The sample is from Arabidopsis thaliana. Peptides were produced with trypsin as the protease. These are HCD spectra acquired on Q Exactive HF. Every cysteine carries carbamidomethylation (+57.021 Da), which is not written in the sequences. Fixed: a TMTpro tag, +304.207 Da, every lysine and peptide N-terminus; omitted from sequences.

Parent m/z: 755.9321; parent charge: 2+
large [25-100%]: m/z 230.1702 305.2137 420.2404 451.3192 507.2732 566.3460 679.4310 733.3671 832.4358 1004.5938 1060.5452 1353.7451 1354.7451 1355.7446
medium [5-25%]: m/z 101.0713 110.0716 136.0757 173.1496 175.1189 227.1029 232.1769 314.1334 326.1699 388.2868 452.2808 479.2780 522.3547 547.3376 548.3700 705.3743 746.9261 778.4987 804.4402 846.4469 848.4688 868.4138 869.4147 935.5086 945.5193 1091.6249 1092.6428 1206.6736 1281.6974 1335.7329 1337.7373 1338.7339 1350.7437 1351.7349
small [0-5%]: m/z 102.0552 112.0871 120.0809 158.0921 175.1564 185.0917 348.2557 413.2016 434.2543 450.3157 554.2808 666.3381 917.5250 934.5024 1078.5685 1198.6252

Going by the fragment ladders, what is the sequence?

A neutral mass of 1509.850 Da follows from the precursor at m/z 755.9321 with charge 2+.

y ladder, starting at 19.018 for water plus a proton, read from the C-terminus:
y1 451.3192: +432.3014 = K(+304.21)
y2 566.3460: +115.0268 = D
y3 679.4310: +113.0850 = L/I
y4 778.4987: +99.0677 = V
y6 1004.5938: +226.0951 = a gap, perhaps E + P
y7 1091.6249: +87.0311 = S
Subtract the last y ion from the whole peptide (MH+): 419.23 = D with the terminal +304.21

The b ions, taken from the N-terminus, build up from a proton (1.007):
b1 420.2404: +419.2331 = D with the terminal +304.21
b2 507.2732: +87.0328 = S
b4 733.3671: +226.0939 = a gap, perhaps E + P
b5 832.4358: +99.0687 = V
b6 945.5193: +113.0835 = L/I
b7 1060.5452: +115.0259 = D
What remains between the final b ion and the whole peptide (MH+, less water)? 432.30 = K(+304.21)

The steps fix DS<gap 226.0939>VLDK, where a mass stands for residues that they leave open. Mass does not tell L from I, so L stands for either.

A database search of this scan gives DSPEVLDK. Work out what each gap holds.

PE accounts for the 226.0939 gap (calc. 226.095).
Calculated mass 1509.854 Da; observed 1509.850 Da.

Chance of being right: 0.99
Matched peaks:
imm(E) 102.0552
int SP 185.0917
int PE 227.1029
whole tag 305.2137
int SPE 314.1334
int PEV 326.1699
int SPEV 413.2016
b1 420.2404
y1 451.3192
a2 479.2780
b2 507.2732
int PEVLD 554.2808
y2 566.3460
y3 679.4310
a4 705.3743
b4 733.3671
precursor-H2O^2+ 746.9261
y4 778.4987
a5 804.4402
b5 832.4358
a6 917.5250
b6 945.5193
y6 1004.5938
b7 1060.5452
y7 1091.6249